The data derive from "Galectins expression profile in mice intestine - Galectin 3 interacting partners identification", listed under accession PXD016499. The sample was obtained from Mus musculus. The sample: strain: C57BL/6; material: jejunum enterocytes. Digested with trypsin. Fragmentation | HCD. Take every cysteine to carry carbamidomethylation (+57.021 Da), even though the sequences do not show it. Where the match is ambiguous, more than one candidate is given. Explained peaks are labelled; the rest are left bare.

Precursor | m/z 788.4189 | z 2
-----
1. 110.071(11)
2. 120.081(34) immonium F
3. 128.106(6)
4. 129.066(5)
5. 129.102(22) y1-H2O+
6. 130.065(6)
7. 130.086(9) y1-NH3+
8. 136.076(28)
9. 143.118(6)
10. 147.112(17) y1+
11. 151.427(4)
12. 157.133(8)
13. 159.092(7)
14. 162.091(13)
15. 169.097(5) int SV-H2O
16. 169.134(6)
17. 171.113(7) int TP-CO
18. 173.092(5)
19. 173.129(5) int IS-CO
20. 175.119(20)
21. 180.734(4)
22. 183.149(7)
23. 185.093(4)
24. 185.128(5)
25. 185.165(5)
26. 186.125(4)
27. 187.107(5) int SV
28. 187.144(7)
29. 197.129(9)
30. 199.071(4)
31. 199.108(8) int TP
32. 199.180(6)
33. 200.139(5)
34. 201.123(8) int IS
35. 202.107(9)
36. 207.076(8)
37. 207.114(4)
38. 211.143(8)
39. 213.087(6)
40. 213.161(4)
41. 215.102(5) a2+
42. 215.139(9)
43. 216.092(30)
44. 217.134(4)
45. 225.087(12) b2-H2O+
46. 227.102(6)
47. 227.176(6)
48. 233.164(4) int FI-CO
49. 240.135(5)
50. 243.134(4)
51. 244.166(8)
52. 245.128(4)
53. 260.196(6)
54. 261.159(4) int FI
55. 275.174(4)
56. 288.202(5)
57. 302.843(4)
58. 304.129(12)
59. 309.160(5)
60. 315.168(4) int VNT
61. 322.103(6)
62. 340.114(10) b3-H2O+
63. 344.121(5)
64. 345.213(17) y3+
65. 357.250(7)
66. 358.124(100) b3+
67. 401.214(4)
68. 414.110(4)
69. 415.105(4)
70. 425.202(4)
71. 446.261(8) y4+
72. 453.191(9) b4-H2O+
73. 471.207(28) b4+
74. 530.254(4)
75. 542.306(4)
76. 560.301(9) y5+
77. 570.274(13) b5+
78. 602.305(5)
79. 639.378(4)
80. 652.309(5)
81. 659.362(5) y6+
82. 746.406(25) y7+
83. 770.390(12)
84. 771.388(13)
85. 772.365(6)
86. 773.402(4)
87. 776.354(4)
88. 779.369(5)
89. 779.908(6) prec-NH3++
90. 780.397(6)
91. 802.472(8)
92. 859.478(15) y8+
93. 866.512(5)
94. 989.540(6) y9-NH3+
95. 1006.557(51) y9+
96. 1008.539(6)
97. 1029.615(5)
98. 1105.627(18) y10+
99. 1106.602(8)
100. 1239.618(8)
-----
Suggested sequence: (+42.01)-EADLVFISVNTPTK (probable, 90%)
Molecular formula: C71H114N16O24; Calculated mass: 1574.8192 Da; Precursor mass error: +2.6 ppm; Protein match: UDP-glucose 6-dehydrogenase (Ugdh, O70475); Protein positions: 81-94; Order not fixed by the main ion series: E1-D3, P12-T13